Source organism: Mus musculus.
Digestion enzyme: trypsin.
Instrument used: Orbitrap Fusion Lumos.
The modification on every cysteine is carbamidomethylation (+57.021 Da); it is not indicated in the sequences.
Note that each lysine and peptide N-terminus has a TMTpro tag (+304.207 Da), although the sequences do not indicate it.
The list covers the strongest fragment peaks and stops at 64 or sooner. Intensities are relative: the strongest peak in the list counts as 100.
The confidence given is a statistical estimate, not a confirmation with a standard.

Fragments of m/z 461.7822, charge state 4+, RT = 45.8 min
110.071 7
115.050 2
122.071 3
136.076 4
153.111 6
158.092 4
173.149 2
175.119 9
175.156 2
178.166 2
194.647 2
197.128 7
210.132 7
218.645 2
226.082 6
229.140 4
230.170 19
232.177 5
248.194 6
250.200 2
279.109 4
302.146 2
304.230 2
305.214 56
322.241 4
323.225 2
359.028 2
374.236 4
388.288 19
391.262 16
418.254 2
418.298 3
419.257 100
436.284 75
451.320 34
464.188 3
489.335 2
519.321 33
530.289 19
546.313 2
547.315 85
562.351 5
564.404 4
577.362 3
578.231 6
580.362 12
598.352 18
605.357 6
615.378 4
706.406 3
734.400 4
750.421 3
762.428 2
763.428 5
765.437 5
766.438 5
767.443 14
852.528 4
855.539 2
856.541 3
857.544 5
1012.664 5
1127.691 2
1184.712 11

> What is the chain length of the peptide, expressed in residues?
Number of residues: 8.

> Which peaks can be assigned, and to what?
419.26 b1; 547.32 b2; 305.21 tag ion; 451.32 y1; 519.32 a2; 530.29 b2-NH3; 391.26 a1; 580.36 y2; 1184.71 y5; 605.36 internal GDK; 1012.66 y3; 562.35 y2-H2O; 734.40 internal GDKE; 1127.69 y4

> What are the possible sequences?
NQIGDKEK (near certain, 99%)

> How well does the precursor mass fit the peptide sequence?
The m/z should be 461.7819 in theory, so the error is +0.6 ppm.